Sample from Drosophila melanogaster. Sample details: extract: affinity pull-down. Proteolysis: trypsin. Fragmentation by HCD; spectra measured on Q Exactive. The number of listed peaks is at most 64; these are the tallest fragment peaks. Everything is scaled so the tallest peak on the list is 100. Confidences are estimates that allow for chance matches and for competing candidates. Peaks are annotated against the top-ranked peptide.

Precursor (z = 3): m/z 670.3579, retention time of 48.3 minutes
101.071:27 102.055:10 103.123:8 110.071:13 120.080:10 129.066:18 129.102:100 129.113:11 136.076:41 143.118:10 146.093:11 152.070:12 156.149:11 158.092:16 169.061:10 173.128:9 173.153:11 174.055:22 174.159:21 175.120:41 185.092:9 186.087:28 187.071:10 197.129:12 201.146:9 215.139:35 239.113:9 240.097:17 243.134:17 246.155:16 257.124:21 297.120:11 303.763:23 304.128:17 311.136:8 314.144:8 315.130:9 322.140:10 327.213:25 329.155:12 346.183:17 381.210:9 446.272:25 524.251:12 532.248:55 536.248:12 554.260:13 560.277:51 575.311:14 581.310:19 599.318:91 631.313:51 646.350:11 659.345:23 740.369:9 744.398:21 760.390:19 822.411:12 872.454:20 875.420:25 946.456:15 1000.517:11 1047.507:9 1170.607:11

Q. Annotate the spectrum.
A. y1 +R = 175.120 | y3 +NG = 346.183 | y5 +GE = 532.248 | y6 +V = 631.313 | y7 +L = 744.398 | y8 +Q = 872.454 | y9 +Q = 1000.517 | y11 +GI = 1170.607 | b2 +GQ = 186.087 | b3 +Q = 314.144 | b7 = 740.369 | y3-NH3 = 329.155 | b2-NH3 = 169.061 | b3-NH3 = 297.120 | b8-NH3 = 822.411 | a2 = 158.092 | immonium Q = 101.071 | immonium E = 102.055 | immonium R = 129.113

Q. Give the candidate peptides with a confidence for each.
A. GQQAQQVVGIQQLVGENGR
Confidence: near certain, 99%
Probably mixed in: ELVGYTVTTTADNAETGLR, charge 3, m/z 671.01; its peaks: b2 = 243.134 | y4 = 446.272 | y5 = 575.311 | y6 = 646.350 | y7 = 760.390 | y8 = 875.420 | y9 = 946.456 | y10 = 1047.507